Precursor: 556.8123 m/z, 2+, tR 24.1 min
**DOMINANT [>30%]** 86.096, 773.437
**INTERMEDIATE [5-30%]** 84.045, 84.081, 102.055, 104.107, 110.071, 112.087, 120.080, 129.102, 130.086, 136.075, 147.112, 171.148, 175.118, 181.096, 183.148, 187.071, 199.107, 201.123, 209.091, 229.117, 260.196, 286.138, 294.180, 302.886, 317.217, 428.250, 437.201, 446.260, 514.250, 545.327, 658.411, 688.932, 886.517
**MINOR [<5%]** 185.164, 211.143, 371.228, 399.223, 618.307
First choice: EPIDIVEGIK - 0.99
Mods: none
Elemental formula: C50H85N11O17
Precursor error: -2.2 ppm
Explained intensity: 78%
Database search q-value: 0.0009
Protein match: Succinate--CoA ligase [ADP-forming] subunit beta, mitochondrial (Sucla2, Q9Z2I9)
Species: Mus musculus
Stretches of unproven order: E1-P2
Fragment annotation: 84.045 immonium E-H2O | 84.081 immonium K-NH3 | 86.096 immonium L/I | 102.055 a1 | 129.102 y1-H2O | 130.086 y1-NH3 | 147.112 y1 | 183.148 internal PI-CO | 187.071 internal EG | 199.107 a2 | 201.123 internal ID-CO | 209.091 b2-H2O | 211.143 internal PI | 229.117 internal ID | 260.196 y2 | 286.138 internal VEG | 317.217 y3 | 399.223 internal IVEG | 428.250 y4-H2O | 437.201 b4-H2O | 446.260 y4 | 545.327 y5 | 658.411 y6 | 773.437 y7 | 886.517 y8

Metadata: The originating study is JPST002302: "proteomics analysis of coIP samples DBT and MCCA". The biological material was derived from Mus musculus. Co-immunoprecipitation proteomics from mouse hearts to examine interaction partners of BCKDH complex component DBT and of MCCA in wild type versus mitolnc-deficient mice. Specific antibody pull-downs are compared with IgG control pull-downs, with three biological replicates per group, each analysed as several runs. Conditions of this sample: genotype: wild type; treatment: anti-DBT antibody pull-down. Digestion: trypsin. MS/MS on Q Exactive, fragmentation by HCD.